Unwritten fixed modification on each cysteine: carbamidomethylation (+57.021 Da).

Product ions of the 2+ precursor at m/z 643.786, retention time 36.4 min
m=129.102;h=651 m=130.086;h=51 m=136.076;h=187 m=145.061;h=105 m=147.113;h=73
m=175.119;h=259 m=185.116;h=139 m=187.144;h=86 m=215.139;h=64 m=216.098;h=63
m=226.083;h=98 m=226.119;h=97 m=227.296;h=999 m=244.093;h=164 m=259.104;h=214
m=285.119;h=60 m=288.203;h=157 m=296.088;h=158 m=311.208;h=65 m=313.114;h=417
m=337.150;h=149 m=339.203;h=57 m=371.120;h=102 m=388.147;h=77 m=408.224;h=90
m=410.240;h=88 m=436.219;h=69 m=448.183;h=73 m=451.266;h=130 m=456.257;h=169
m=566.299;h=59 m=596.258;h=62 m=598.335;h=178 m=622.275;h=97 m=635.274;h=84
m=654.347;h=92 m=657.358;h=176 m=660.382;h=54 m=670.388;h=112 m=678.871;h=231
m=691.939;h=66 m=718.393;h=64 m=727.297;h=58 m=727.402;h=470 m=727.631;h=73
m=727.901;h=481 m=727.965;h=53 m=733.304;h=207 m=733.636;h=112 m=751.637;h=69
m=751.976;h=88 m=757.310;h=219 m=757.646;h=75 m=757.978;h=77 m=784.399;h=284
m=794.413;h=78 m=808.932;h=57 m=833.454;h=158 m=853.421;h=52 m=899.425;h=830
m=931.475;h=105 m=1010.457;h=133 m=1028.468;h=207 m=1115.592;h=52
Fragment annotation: 136.076 [imm. Y] | 145.061 [b2] | 175.119 [y1] | 259.104 [b3] | 288.203 [y2] | 371.120 [b4-NH3] | 388.147 [b4] | 451.266 [y3] | 598.335 [y4] | 635.274 [precursor-NH3++] | 784.399 [y6] | 899.425 [y7] | 1010.457 [y8-H2O] | 1028.468 [y8]
Best candidate: SGNEN(deam)GEFYLR
Posterior probability: 99%
Alternatives: nothing close
Modified residues: deamidation on N5 | Formula: C55H79N15O21 | Calculated monoisotopic mass: 1285.5575 Da | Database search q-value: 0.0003 | Source protein: EGF-containing fibulin-like extracellular matrix protein 1 (EFEMP1, Q12805) | Species: Homo sapiens

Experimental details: Species: Homo sapiens. Enzyme used for proteolysis: trypsin. MS instrument: Orbitrap Exploris 480 | fragmentation: HCD.